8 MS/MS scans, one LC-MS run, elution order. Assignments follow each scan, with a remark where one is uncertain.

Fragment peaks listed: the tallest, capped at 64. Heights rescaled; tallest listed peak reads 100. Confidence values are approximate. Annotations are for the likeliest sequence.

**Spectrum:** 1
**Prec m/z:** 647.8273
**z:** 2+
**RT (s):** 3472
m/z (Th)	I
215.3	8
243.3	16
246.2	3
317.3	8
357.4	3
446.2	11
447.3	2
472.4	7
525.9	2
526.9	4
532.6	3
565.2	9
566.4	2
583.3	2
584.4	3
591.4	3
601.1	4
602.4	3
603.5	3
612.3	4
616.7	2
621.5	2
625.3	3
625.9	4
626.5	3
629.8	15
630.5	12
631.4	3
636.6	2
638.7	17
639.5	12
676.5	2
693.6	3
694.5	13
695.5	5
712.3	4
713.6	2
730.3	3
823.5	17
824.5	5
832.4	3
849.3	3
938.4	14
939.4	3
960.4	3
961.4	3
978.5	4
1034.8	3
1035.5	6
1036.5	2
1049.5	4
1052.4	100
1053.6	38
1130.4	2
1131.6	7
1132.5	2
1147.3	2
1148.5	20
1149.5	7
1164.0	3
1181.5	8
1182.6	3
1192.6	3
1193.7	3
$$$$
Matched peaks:
* 1052.4 = y(9)
* 638.7 = prec-H2O++
* 823.5 = y(7)
* 243.3 = b(2)
* 938.4 = y(8)
* 694.5 = y(6)
* 565.2 = y(5)
* 1181.5 = y(10)
* 215.3 = a(2)
* 472.4 = b(4)
* 1035.5 = y(9)-NH3
* 824.5 = y(7) isotope
* 695.5 = y(6) isotope
* 601.1 = b(5)
* 712.3 = b(6)-H2O
* 526.9 = y(9)++
* 939.4 = y(8) isotope
* 730.3 = b(6)
* 591.4 = y(10)++
* 1182.6 = y(10) isotope
* 1036.5 = y(9)-NH3 isotope
* 566.4 = y(5) isotope
* 583.3 = b(5)-H2O
* 676.5 = y(6)-H2O
Sequences that fit: {"IENDEELEAVK[Label:13C(6)]": "99%"}
PTMs: a heavy SILAC label on K11; Cleavages seen: 6 of 10; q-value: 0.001; Protein: Protein BFR2 (BFR2, Q06631); Species: Saccharomyces cerevisiae

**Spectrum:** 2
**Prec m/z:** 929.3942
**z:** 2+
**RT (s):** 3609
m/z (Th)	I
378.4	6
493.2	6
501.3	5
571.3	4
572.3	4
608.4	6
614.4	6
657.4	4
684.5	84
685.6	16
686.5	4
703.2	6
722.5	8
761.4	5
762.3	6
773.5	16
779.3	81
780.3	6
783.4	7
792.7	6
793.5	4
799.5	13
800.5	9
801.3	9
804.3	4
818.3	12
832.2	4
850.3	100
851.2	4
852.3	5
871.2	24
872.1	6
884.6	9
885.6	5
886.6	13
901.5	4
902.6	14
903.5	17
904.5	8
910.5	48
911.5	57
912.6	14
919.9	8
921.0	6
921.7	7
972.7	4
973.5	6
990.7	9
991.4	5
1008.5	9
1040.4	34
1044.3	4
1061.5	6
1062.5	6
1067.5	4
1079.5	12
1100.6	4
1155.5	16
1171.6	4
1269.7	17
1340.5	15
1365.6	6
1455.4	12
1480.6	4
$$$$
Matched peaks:
* 1040.4 = y(11)
* 903.5 = a(8)
* 1269.7 = y(13)
* 1155.5 = y(12)
* 1340.5 = y(14)
* 1455.4 = y(15)
* 818.3 = b(7)
* 801.3 = b(7)-NH3
* 703.2 = b(6)
* 614.4 = y(6)
* 792.7 = y(16)++
* 571.3 = b(5)-H2O
Sequences that fit: {"WSEDANDLAAGNDDSSGK[Label:13C(6)]": "85%"}
PTMs: a heavy SILAC label on K18; Cleavages seen: 7 of 17; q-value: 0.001; Protein: Replication factor A protein 2 (RFA2, P26754); Species: Saccharomyces cerevisiae

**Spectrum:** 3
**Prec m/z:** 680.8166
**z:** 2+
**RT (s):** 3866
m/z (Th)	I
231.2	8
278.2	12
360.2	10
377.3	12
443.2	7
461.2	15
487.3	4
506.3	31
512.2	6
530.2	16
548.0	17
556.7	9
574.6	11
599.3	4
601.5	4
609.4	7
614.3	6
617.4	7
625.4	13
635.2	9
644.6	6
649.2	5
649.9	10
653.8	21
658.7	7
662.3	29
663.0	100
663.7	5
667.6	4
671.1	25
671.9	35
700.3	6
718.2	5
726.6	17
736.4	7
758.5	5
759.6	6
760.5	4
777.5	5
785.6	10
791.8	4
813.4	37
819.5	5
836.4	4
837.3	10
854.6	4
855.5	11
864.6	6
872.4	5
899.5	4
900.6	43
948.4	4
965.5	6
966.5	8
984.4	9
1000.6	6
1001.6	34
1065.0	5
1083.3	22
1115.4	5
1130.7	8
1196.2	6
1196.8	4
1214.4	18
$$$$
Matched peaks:
* 900.6 = y(8)
* 813.4 = y(7)
* 671.9 = prec-H2O++
* 1001.6 = y(9)
* 726.6 = y(6)
* 548.0 = b(5)
* 530.2 = b(5)-H2O
* 461.2 = b(4)
* 625.4 = y(5)
* 360.2 = b(3)
* 984.4 = y(9)-NH3
* 635.2 = b(6)
* 231.2 = b(2)
* 1130.7 = y(10)
* 617.4 = b(6)-H2O
* 736.4 = b(7)
* 443.2 = b(4)-H2O
* 512.2 = y(4)
* 718.2 = b(7)-H2O
Sequences that fit: {"DDETSSTLEVMK[Label:13C(6)]": "99%"}
PTMs: a heavy SILAC label on K12; Cleavages seen: 7 of 11; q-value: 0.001; Protein: Ribosomal RNA-processing protein 14 (RRP14, P36080); Species: Saccharomyces cerevisiae

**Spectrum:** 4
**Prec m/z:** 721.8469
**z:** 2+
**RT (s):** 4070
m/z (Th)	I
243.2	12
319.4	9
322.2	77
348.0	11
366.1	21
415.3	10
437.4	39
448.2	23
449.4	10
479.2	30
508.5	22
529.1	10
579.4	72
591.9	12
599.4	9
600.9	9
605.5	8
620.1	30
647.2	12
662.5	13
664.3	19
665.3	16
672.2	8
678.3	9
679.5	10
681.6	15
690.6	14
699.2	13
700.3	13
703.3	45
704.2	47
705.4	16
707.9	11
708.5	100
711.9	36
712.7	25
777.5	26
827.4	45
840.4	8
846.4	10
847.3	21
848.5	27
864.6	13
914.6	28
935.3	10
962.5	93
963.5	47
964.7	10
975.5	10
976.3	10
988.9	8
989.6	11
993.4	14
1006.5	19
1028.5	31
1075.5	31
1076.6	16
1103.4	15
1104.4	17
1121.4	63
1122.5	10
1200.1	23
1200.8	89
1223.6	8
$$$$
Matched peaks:
* 1200.8 = y(11)
* 827.4 = y(7)
* 1028.5 = y(9)
* 914.6 = y(8)
* 243.2 = b(2)
* 529.1 = b(5)
* 415.3 = b(4)
* 600.9 = y(11)++
* 840.4 = b(8)-H2O
Sequences that fit: {"IEGDNSLEAADFR[Label:13C(6)]": "45%"}

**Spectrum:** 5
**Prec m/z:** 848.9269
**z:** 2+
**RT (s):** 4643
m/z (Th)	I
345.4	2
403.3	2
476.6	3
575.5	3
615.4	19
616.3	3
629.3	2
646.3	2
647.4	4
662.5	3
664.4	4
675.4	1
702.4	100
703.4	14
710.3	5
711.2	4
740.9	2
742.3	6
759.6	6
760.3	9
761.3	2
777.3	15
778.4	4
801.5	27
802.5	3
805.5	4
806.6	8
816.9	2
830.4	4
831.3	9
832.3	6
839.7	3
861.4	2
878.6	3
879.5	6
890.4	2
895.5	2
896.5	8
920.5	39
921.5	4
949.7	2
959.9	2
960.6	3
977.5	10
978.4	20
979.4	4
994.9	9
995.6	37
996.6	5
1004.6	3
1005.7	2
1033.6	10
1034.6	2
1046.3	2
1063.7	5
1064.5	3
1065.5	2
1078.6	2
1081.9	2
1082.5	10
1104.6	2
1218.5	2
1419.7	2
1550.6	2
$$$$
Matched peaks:
* 920.5 = y(10)
* 777.3 = b(7)
* 1033.6 = y(11)
* 760.3 = b(7)-NH3
* 647.4 = b(6)-NH3
* 778.4 = b(7) isotope
* 921.5 = y(10) isotope
* 664.4 = b(6)
* 890.4 = b(8)
* 761.3 = b(7)-NH3 isotope
* 1034.6 = y(11) isotope
* 646.3 = b(6)-H2O
Sequences that fit: {"TDFDNAILVSPDAGGAK[Label:13C(6)]": "65%", "M[Oxidation]EATSKIINEEKMR at M+1": "5%"}
More than one sequence is compatible with the scan.

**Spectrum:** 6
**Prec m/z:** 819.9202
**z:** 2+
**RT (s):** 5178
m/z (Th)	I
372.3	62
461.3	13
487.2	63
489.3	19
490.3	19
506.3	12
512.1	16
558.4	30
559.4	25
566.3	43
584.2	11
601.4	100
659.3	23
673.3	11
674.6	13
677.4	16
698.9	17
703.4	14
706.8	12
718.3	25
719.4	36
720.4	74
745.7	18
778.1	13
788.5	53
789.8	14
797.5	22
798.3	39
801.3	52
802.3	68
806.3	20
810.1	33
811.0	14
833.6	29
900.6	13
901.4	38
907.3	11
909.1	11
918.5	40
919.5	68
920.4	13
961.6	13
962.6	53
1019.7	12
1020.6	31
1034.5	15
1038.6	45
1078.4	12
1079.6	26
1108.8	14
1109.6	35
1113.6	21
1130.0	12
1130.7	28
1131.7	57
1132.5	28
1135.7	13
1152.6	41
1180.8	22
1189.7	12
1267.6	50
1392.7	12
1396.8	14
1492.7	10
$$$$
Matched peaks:
* 720.4 = y(6)
* 919.5 = b(8)
* 962.6 = y(8)
* 1109.6 = y(9)
* 833.6 = y(7)
* 659.3 = b(6)-H2O
* 1180.8 = y(10)
* 806.3 = b(7)
* 698.9 = y(12)++
* 677.4 = b(6)
* 1396.8 = y(12)
* 703.4 = y(6)-NH3
* 920.4 = b(8) isotope
Sequences that fit: {"EISEAFEILNDPQK[Label:13C(6)]": "90%"}
PTMs: a heavy SILAC label on K14; Cleavages seen: 6 of 13; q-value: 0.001; Protein: Protein SIS1 (SIS1, P25294); Species: Saccharomyces cerevisiae

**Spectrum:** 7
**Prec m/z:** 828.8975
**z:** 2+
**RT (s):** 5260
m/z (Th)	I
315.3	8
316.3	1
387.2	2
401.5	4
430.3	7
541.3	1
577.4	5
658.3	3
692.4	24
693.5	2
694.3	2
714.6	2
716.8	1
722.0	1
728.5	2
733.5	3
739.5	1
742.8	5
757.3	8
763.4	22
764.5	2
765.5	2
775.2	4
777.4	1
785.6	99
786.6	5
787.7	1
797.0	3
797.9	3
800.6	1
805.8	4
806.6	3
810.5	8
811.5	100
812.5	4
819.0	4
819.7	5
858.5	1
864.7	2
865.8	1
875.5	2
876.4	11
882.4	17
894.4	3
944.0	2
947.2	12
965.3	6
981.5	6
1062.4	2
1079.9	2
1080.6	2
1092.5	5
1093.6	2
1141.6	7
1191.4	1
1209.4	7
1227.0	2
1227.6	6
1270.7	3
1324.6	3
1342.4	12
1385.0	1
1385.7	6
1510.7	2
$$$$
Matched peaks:
* 882.4 = y(8)
* 757.3 = b(7)-H2O
* 1141.6 = y(10)
* 981.5 = y(9)
* 1385.7 = y(12)
* 742.8 = y(13)++
* 775.2 = b(7)
* 658.3 = b(6)-H2O
* 1270.7 = y(11)
Sequences that fit: {"ATVDEC[Carbamidomethyl]VLADFDPAK[Label:13C(6)]": "80%"}

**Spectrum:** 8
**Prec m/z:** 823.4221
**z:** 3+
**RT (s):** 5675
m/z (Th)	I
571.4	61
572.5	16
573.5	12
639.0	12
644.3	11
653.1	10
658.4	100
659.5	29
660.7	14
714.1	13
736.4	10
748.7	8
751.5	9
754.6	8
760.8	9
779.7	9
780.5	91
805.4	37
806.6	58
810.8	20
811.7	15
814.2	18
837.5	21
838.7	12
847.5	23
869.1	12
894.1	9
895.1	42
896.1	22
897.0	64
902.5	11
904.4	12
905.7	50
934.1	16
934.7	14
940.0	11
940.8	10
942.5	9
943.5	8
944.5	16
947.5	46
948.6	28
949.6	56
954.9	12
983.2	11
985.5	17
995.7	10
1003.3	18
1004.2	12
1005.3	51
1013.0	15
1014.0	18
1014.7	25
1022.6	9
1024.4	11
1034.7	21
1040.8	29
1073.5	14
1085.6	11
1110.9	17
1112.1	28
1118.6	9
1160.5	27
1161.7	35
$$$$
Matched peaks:
* 1005.3 = y(19)++
* 1160.5 = b(22)++
* 847.5 = y(8)
* 944.5 = y(9)
* 904.4 = y(17)++
Sequences that fit: {"MNPNTTGYKILSAMPGWLSGTVK at M+2": "45%"}

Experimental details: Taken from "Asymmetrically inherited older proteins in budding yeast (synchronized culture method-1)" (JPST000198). The specimen is from Saccharomyces cerevisiae. Experimental condition: material: mother cells; treatment: alpha-factor synchronization; time: one cell cycle after G1 release; fraction: fraction 1. Protease used: trypsin. Spectra were acquired on LTQ Orbitrap. The fragment scans are low resolution (about ±0.5 m/z).